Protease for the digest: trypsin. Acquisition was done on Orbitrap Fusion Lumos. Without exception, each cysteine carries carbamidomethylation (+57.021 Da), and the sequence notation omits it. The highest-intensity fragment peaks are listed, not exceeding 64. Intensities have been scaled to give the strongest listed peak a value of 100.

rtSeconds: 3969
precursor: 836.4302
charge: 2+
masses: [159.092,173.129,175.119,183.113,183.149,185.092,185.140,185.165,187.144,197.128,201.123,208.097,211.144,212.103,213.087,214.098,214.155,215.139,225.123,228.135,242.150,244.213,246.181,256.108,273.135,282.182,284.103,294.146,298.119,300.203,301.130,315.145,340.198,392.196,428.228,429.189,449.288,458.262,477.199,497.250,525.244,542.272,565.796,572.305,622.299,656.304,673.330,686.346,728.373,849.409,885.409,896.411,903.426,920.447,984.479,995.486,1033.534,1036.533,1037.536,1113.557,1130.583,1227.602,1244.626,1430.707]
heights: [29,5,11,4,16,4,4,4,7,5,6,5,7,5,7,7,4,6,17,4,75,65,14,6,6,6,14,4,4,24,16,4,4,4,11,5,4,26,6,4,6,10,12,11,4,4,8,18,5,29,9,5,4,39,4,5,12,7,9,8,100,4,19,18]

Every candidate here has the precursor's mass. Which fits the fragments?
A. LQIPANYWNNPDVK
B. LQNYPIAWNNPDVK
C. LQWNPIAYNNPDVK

Option C. Matched b and y ions by option: 6 for A, 6 for B and 14 for C.

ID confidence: 99%
Peak assignments: 246.18 [y2]; 458.26 [y4]; 572.31 [y5]; 686.35 [y6]; 849.41 [y7]; 920.45 [y8]; 1033.53 [y9]; 1130.58 [y10]; 565.80 [y10^2]; 1244.63 [y11]; 1430.71 [y12]; 242.15 [b2]; 428.23 [b3]; 542.27 [b4]; 903.43 [y8-17]; 1113.56 [y10-17]; 1227.60 [y11-17]; 225.12 [b2-17]; 525.24 [b4-17]; 622.30 [b5-17]; 214.16 [a2]; 183.15 [internal PI-28]; 185.09 [internal PD-28]; 211.14 [internal PI]; 212.10 [internal NP]; 213.09 [internal PD]; 273.14 [internal WN-28]; 282.18 [internal PIA]; 301.13 [internal WN]; 315.15 [internal QW]; 429.19 [internal QWN]; 673.33 [internal PIAYNN]; 159.09 [immonium W]